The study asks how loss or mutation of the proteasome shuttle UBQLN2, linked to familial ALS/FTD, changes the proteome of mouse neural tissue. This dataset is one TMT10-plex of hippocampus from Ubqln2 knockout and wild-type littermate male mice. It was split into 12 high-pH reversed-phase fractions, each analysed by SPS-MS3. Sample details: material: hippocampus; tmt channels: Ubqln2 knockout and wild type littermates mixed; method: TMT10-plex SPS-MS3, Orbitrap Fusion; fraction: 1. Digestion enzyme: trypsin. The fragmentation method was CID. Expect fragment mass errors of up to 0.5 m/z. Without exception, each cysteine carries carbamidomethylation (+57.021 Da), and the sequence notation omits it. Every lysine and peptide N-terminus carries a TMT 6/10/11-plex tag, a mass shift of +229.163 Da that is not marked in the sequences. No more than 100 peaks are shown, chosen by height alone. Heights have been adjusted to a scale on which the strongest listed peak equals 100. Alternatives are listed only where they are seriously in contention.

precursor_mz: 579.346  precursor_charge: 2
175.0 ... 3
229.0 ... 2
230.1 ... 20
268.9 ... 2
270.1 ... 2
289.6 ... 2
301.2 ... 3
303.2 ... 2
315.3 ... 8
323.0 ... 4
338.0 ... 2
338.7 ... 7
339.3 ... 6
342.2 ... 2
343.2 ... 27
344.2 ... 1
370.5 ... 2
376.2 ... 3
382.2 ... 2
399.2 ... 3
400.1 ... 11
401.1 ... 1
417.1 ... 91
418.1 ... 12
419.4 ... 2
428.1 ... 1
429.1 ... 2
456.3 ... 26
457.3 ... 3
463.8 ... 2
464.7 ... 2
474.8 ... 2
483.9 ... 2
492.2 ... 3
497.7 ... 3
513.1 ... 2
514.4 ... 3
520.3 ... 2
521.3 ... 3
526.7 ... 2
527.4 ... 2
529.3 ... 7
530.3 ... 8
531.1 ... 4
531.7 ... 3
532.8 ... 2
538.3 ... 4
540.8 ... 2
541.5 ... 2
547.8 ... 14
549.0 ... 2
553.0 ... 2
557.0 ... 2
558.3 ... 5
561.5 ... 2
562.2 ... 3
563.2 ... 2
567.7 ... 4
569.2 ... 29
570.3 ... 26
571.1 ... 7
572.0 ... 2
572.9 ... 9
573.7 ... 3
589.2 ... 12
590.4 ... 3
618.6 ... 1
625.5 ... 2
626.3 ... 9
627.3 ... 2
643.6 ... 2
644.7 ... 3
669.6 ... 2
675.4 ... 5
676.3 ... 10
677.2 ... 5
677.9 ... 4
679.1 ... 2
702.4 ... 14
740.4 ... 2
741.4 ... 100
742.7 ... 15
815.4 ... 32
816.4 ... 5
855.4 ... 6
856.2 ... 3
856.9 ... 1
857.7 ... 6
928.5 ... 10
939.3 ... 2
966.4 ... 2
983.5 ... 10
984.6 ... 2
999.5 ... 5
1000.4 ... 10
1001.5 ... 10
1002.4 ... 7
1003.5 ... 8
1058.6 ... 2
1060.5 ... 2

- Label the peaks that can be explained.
  175.0 y1, 417.1 y3, 589.2 y5, 702.4 y6, 815.4 y7, 343.2 b1, 456.3 b2, 569.2 b3, 626.3 b4, 741.4 b5, 855.4 b6, 983.5 b7, 400.1 y3-NH3, 315.3 a1, 401.1 y3-NH3 isotope, 418.1 y3 isotope, 457.3 b2 isotope, 590.4 y5 isotope, 627.3 b4 isotope, 816.4 y7 isotope, 856.2 b6 isotope, 984.6 b7 isotope

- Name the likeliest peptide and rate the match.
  {"ILLGDNQR": "confident"}

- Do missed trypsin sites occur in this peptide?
  Missed sites: 0.

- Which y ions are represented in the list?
  y1, y3, y5, y6 and y7.